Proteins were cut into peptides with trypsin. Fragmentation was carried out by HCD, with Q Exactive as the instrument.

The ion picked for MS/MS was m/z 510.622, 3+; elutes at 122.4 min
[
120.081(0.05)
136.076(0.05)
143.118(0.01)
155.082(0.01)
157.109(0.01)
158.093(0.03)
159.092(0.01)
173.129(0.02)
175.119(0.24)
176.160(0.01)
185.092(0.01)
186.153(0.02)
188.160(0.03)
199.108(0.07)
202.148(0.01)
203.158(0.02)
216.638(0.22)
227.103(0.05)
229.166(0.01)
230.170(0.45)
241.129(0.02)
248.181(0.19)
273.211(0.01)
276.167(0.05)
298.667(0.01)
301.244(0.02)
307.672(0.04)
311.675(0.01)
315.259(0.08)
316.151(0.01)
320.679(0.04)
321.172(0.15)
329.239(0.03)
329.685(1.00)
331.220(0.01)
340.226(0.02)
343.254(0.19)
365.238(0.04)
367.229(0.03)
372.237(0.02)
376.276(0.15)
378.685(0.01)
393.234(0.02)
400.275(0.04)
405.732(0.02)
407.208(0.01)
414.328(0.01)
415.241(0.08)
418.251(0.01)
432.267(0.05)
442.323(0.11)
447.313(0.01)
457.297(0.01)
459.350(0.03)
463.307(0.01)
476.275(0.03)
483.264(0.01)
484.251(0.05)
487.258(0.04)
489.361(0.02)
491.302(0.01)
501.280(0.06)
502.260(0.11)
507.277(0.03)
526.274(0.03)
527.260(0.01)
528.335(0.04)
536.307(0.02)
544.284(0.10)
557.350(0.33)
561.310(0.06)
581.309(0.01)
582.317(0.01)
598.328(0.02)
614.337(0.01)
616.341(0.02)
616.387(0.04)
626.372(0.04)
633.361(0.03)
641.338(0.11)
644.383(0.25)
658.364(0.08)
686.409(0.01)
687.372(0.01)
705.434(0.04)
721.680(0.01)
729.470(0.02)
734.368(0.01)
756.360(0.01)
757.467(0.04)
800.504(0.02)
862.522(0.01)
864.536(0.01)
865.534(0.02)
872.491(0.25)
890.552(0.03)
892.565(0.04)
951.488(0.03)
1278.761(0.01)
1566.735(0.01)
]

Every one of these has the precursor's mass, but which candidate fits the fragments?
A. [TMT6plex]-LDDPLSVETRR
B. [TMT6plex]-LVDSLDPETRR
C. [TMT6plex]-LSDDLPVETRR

The answer is B, [TMT6plex]-LVDSLDPETRR.

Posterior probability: 0.99
Matched peaks: 157.109 is y1-H2O | 158.093 is y1-NH3 | 175.119 is y1 | 199.108 is PE-CO internal | 216.638 is y3^2 | 227.103 is PE internal | 230.170 is whole tag | 315.259 is a1 | 316.151 is DSL internal | 320.679 is y5-H2O^2 | 321.172 is y5-NH3^2 | 329.685 is y5^2 | 331.220 is y2 | 343.254 is b1 | 378.685 is y6-NH3^2 | 414.328 is a2 | 415.241 is y3-NH3 | 432.267 is y3 | 442.323 is b2 | 484.251 is PETR internal | 487.258 is y8^2 | 544.284 is y4-NH3 | 557.350 is b3 | 561.310 is y4 | 616.387 is a4 | 626.372 is b4-H2O | 641.338 is y5-NH3 | 644.383 is b4 | 658.364 is y5 | 729.470 is a5 | 756.360 is y6-NH3 | 757.467 is b5 | 872.491 is b6